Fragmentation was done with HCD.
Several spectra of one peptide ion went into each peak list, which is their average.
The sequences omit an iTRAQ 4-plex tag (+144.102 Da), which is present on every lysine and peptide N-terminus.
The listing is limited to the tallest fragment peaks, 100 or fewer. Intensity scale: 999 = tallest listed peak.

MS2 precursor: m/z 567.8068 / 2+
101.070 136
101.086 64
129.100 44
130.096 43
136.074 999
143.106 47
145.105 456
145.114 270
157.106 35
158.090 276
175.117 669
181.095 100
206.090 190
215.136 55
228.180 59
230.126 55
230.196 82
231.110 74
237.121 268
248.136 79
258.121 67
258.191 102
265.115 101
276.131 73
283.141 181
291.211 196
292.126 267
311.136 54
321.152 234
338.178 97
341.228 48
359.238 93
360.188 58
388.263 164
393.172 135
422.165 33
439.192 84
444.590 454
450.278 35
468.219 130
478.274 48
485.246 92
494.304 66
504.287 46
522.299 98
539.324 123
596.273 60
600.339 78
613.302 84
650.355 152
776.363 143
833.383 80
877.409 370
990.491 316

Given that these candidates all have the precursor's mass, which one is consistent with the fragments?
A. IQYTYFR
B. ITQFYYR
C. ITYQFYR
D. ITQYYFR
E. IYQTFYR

The answer is C. Compare the matched b and y ions: 5 for A, 6 for B, 10 for C, 7 for D and 6 for E.

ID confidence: 0.99
Peaks accounted for:
* 136.07 = imm(Y)
* 175.12 = y1
* 145.11 = whole tag
* 877.41 = y6
* 158.09 = y1-NH3
* 237.12 = int(TY-CO)
* 292.13 = int(YQ)
* 321.15 = y2-NH3
* 283.14 = int(FY-CO)
* 650.36 = b4
* 776.36 = y5
* 101.07 = imm(Q)
* 393.17 = int(TYQ)
* 468.22 = y3-NH3
* 258.19 = b1
* 265.12 = int(TY)
* 522.30 = b3
* 338.18 = y2
* 359.24 = b2
* 485.25 = y3
* 613.30 = y4
* 439.19 = int(YQF)
* 230.20 = a1
* 248.14 = int(QF-CO)
* 276.13 = int(QF)
* 494.30 = a3
* 596.27 = y4-NH3
* 311.14 = int(FY)
* 341.23 = b2-H2O
* 504.29 = b3-H2O
* 157.11 = y1-H2O